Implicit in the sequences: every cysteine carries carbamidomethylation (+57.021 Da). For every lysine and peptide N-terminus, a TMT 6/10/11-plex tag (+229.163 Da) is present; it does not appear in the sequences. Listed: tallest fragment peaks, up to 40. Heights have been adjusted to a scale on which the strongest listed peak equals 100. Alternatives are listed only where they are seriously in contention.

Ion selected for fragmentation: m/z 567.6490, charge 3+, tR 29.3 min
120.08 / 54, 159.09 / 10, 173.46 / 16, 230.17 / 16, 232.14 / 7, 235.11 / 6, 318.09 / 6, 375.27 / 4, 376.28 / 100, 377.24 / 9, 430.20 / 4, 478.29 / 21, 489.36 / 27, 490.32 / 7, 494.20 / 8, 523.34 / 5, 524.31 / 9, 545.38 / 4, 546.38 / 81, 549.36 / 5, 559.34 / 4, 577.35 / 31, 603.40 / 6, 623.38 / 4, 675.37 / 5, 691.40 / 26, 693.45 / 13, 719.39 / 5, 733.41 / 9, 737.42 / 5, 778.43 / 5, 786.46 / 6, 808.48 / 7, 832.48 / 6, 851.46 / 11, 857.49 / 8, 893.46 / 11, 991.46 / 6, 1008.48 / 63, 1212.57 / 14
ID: FTVNSDDFGIK
Confidence: confident
Modified residues: only the fixed ones | Chemical formula: C72[13C]8H123N15[15N]2O23 | Monoisotopic mass: 1699.9187 Da | Precursor mass error: +3.8 ppm | Backbone bonds with an ion: 10 of 10 | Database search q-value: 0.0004 | Protein match: WD repeat-containing protein 64 (WDR64, B1ANS9) | Organism: Homo sapiens | Order not fixed by the main ion series: none
Peak labels: Imm-F at 120.08, whole tag at 230.17, internal-SDD at 318.09, y1 at 376.28, b1 at 377.24, b2 at 478.29, y2 at 489.36, y3 at 546.38, a3 at 549.36, b3-H2O at 559.34, b3 at 577.35, b4 at 691.40, y4 at 693.45, b5 at 778.43, y5 at 808.48, b6 at 893.46, b7-NH3 at 991.46, b7 at 1008.48, b9 at 1212.57

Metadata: Sample organism: Homo sapiens. Recorded for this sample: material: sperm from semen; clinical group: normal. Digestion was done with trypsin. MS/MS on Orbitrap Fusion, fragmentation by HCD.